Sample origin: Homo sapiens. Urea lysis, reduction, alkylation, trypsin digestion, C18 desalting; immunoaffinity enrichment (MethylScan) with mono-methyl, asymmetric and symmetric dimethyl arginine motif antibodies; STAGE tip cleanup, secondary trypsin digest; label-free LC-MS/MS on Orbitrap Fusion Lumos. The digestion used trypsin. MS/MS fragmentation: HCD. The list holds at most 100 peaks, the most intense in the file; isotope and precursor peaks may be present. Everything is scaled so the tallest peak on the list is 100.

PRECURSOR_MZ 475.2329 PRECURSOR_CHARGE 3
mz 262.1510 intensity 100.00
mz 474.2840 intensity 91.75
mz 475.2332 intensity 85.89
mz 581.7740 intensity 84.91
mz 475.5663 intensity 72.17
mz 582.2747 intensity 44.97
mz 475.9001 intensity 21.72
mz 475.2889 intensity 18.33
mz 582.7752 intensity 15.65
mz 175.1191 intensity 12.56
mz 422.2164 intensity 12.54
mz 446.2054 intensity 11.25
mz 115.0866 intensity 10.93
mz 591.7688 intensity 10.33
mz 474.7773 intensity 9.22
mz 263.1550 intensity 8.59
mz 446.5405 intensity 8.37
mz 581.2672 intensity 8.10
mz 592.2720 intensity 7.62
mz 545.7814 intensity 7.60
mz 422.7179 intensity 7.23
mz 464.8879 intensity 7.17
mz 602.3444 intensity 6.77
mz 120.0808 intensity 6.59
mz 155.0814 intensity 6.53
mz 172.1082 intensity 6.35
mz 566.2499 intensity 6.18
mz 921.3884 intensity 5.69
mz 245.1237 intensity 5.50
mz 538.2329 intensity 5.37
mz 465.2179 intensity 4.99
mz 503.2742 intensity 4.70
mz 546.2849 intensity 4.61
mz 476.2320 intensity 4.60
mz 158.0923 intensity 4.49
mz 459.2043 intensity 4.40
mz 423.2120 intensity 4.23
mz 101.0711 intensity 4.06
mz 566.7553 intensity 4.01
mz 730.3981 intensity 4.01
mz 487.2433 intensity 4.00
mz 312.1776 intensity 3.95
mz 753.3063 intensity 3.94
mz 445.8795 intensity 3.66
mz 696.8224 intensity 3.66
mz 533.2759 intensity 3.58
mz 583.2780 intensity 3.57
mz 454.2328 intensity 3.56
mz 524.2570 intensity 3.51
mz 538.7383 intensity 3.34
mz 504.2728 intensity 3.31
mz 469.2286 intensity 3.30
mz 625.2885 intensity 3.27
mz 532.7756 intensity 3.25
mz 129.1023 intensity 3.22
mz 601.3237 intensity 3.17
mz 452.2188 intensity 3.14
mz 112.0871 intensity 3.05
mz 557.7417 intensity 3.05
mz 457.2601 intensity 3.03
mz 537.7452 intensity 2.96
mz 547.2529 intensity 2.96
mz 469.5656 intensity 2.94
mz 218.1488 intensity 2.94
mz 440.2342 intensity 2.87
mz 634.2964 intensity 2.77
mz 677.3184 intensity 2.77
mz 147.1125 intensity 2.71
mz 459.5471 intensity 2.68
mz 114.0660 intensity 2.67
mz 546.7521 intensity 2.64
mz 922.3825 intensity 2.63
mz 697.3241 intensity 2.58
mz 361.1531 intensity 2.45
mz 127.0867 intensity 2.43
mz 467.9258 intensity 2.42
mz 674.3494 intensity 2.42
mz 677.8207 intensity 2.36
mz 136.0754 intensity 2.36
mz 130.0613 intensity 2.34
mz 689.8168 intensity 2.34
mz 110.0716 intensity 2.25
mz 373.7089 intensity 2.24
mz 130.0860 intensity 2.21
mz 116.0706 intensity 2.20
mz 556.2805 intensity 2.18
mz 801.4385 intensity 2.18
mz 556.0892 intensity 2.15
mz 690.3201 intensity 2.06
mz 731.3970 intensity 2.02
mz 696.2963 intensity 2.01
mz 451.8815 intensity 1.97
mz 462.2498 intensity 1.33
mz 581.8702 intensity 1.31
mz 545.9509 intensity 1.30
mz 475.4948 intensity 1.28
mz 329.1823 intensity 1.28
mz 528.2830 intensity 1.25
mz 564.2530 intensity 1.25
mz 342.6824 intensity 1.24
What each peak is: 262.1510 is y2, 475.2332 is p+++, 581.7740 is b11++, 475.5663 is p+++ 13C, 582.2747 is b11++ 13C, 475.9001 is p+++ 13C2, 582.7752 is b11++ 13C2, 175.1191 is y1, 422.2164 is b8++, 591.7688 is y11++, 263.1550 is y2 13C, 581.2672 is y5, 592.2720 is y11++ 13C, 422.7179 is b8++ 13C, 120.0808 is immonium F, 245.1237 is y2-NH3, 476.2320 is p+++ 13C3, 158.0923 is y1-NH3, 487.2433 is b5, 753.3063 is y7, 583.2780 is b11++ 13C3, 524.2570 is b10++, 469.2286 is y8++, 625.2885 is b12++, 112.0871 is immonium R-NH3, 696.2963 is y6
Proposed peptide: GR[Dimethyl]GMGR[Dimethyl]GDGFDSR
How sure: high
Formula: C57H94N22O19S; Calculated mass: 1422.6786 Da; Error: -1.2 ppm; Explained intensity: 60%; Backbone bonds with an ion: 8 of 12; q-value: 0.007; Source protein: SERPINE1 mRNA-binding protein 1 (SERBP1, Q8NC51); Residues: 176-188; Organism: Homo sapiens; Measured neutral mass: 1422.677 Da; Order taken from the database: G1-R2, G3-G5, G9-F10